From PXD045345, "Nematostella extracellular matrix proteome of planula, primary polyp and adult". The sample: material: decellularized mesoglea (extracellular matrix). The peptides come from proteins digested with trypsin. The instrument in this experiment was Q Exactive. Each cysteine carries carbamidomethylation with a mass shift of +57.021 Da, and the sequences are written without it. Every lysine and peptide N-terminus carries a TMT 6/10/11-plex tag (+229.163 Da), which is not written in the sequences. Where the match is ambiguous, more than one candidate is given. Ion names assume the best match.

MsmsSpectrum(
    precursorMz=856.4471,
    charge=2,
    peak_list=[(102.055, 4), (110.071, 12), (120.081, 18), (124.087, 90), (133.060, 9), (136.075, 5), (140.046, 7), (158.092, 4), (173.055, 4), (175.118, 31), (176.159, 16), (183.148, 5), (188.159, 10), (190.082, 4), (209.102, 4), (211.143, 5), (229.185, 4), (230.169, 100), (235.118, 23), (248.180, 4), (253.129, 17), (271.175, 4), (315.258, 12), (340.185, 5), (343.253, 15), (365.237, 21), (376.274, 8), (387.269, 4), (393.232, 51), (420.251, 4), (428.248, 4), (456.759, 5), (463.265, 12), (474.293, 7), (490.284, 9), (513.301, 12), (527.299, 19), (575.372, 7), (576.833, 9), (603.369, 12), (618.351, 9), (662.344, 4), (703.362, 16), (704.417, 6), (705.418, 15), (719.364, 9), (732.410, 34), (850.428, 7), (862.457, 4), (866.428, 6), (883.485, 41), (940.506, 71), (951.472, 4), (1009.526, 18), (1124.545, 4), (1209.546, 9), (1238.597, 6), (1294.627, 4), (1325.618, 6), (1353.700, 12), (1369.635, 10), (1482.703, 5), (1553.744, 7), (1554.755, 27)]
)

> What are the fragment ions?
230.169 intact tag
175.118 y_1
120.081 immonium F
1009.526 y_9
703.362 b_4
343.253 b_1
315.258 a_1
1369.635 y_12
474.293 b_2
850.428 b_5
1325.618 b_10
1238.597 y_11
271.175 y_2-17
862.457 y_8
387.269 y_3
158.092 y_1-17
1124.545 y_10
102.055 immonium E
951.472 b_6

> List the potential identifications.
LMNDFTGTSEVLR
Chance of being right: 99%

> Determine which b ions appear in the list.
b1, b2, b4, b5, b6 and b10.

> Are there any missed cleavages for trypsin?
None.

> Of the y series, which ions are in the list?
y1, y3, y8, y9, y10, y11 and y12.

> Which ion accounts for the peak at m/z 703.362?
m/z: 703.362 | Ion: b_4 | Description: the first 4 residues (LMND), charge 1+